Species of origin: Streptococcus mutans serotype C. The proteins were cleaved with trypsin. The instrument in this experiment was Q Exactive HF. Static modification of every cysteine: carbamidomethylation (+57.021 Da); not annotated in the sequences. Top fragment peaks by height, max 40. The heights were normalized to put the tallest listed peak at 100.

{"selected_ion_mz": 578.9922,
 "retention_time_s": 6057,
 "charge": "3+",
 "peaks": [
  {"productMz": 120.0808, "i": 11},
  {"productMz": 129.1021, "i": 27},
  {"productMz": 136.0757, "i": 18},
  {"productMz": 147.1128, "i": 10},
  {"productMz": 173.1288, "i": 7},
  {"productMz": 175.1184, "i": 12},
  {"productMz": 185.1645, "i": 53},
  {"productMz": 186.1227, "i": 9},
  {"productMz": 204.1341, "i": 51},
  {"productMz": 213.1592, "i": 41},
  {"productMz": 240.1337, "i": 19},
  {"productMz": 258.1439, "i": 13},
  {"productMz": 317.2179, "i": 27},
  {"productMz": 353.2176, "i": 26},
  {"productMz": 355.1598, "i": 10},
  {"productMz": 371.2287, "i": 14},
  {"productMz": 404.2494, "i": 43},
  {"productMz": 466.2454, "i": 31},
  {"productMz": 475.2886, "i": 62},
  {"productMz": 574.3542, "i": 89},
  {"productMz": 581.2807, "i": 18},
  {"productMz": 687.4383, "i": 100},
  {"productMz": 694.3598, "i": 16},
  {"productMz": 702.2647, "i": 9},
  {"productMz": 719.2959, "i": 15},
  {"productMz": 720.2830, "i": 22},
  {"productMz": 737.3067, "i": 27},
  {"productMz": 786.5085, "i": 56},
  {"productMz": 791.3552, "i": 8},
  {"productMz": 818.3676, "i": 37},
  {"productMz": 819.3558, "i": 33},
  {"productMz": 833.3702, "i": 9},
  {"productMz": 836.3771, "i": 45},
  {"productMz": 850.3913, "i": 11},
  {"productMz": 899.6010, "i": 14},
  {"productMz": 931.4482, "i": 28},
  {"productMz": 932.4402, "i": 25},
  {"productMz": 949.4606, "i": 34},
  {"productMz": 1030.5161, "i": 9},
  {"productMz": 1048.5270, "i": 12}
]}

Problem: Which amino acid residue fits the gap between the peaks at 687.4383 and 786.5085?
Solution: Taking the difference yields 99.0702, in agreement with valine (V), residue mass 99.0684.

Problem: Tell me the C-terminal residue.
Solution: Lysine, symbol K.

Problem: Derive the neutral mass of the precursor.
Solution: The calculation (m/z − 1.00728) × 3 returns 1733.955 Da.

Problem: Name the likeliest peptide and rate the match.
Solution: QKDYSDVLVLVASIGK
Estimated confidence: 99%

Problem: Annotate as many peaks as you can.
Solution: 120.0808 b2-18^2+, 129.1021 y1-18, 136.0757 immonium Y, 147.1128 y1, 185.1645 internal-VL-28, 186.1227 y2-18, 204.1341 y2, 213.1592 internal-VL, 240.1337 b2-17, 258.1439 internal-VAS, 317.2179 y3, 355.1598 b3-17, 371.2287 internal-LVAS, 404.2494 y4, 475.2886 y5, 574.3542 y6, 687.4383 y7, 719.2959 b6-18, 720.2830 b6-17, 737.3067 b6, 786.5085 y8, 818.3676 b7-18, 819.3558 b7-17, 836.3771 b7, 931.4482 b8-18, 932.4402 b8-17, 949.4606 b8, 1030.5161 b9-18, 1048.5270 b9

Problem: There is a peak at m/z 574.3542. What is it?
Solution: The peak at m/z 574.3542 is assigned to y6, which represents the last 6 residues (VASIGK), charge 1+.

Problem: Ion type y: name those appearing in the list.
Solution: y1, y2, y3, y4, y5, y6, y7 and y8.

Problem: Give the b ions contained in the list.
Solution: b6, b7, b8 and b9.

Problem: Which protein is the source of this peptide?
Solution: Alanine--tRNA ligase (alaS, Q8CWY0), residues 799 to 814.